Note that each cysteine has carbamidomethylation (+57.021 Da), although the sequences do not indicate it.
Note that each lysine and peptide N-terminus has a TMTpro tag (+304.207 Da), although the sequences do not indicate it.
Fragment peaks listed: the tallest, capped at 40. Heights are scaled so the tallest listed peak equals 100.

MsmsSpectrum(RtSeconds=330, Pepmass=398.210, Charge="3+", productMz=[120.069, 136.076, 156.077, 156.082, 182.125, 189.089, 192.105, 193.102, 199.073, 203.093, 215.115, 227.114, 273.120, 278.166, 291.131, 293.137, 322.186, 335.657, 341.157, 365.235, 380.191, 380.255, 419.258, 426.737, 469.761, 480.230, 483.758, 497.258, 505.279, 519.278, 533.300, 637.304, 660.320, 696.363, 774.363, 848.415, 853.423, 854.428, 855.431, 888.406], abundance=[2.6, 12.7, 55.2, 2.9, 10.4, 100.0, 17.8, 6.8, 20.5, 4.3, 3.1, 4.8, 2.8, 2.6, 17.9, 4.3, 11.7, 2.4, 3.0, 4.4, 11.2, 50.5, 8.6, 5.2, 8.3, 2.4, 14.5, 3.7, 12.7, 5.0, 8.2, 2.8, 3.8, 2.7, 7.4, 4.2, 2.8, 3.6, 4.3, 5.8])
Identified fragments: 156.077 = y1, 483.758 = b5^2, 136.076 = immonium Y, 419.258 = b1, 533.300 = b2, 774.363 = y6, 426.737 = b4^2, 519.278 = b6^2, 227.114 = y2, 660.320 = y5, 497.258 = y4, 341.157 = y3, 696.363 = b3, 480.230 = y4-NH3
What it could be: {"NNYRNAH": 0.99}
Monoisotopic mass: 1191.6070 Da
Share of listed intensity explained: 30%
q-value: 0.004
From protein: Streptavidin (P22629)
Position in protein: 105-111

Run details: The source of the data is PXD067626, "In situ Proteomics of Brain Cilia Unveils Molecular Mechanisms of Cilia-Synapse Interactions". The sample material stems from Mus musculus. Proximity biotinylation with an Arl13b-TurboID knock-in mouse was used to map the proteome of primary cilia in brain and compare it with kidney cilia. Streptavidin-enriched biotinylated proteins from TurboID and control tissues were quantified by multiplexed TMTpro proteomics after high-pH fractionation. The sample: extract: streptavidin-enriched biotinylated proteins; fraction: fraction 9. Enzyme: trypsin. Fragmentation was done with HCD.